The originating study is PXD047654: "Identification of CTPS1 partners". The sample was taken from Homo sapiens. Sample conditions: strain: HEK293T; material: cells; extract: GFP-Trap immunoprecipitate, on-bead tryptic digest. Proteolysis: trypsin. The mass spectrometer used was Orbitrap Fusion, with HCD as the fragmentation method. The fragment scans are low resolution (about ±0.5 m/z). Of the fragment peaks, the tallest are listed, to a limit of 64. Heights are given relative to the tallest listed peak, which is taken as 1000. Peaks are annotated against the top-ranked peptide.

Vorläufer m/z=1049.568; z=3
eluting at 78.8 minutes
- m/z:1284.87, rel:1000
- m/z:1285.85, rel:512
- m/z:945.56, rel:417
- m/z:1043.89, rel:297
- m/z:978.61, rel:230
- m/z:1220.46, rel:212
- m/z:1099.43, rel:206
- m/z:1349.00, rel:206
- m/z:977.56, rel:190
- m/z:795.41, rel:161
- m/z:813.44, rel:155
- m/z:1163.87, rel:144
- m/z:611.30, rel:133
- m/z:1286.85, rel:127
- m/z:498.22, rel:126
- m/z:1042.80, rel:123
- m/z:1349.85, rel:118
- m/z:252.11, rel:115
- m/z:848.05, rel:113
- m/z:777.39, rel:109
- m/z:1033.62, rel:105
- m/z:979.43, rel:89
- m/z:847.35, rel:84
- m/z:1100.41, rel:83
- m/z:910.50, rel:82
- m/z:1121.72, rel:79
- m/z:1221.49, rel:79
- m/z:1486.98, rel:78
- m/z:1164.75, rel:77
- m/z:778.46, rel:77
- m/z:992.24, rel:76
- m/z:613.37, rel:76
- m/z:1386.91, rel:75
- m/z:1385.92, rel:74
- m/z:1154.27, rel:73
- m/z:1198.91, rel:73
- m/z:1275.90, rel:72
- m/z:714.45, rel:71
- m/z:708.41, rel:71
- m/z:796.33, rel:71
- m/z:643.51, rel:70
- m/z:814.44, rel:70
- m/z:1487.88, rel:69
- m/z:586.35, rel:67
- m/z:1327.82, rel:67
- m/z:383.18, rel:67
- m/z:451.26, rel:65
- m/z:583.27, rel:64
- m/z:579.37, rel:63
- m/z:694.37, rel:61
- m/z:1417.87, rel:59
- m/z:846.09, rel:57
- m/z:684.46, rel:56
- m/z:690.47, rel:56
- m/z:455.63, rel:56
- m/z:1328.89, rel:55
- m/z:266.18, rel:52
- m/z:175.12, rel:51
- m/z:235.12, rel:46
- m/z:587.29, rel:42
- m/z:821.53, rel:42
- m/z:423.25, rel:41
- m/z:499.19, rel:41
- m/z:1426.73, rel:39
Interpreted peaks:
y1 +R 175.12
y8 910.50
y16++ 847.35
y18++ +FD 978.61
y19++ +Q 1042.80
y20++ +L 1099.43
y21++ +E 1163.87
y22++ +L 1220.46
y23++ +E 1284.87
y24++ +K 1349.00
y25+++ +H 945.56
b4 451.26
b5 +K 579.37
b6 +E 708.41
b7 +L 821.53
b27++ 1486.98
y19-H2O++ 1033.62
b6-H2O 690.47
a4 423.25
precursor-H2O+++ 1043.89
Sequences that fit: {"ITVHKELELQFDLGNLLASDRNPPTGLR": "highly likely"}
Modified residues: none; Chemical formula: C139H228N40O43; Monoisotopic mass: 3145.6884 Da; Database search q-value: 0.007; Protein match: Ribosome biogenesis regulatory protein homolog (RRS1, Q15050); Protein positions: 24-51